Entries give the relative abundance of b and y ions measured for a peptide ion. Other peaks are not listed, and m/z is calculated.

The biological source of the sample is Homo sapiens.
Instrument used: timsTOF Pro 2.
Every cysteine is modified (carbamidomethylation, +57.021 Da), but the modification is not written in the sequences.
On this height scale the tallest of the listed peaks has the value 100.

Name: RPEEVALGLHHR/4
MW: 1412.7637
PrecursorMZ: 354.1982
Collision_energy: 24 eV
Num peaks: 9
310.175 74 y5^2+
312.178 28 y2
366.717 77 y6^2+
449.237 41 y3
512.246 52 b4
619.342 100 y5
620.333 81 b11^2+
732.426 25 y6
803.464 19 y7

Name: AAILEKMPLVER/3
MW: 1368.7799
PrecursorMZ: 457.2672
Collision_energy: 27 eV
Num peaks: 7
436.755 56 y7^2+
501.276 45 y8^2+
557.818 100 y9^2+
614.360 58 y10^2+
649.879 47 y11^2+
872.502 13 y7
1001.545 17 y8

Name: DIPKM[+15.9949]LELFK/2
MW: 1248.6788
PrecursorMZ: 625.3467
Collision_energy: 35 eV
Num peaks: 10
294.181 49 y2
407.265 59 y3
454.266 78 b4
536.308 39 y4
601.301 100 b5
649.392 5 y5
714.385 34 b6
843.428 41 b7
924.522 35 y7
956.512 43 b8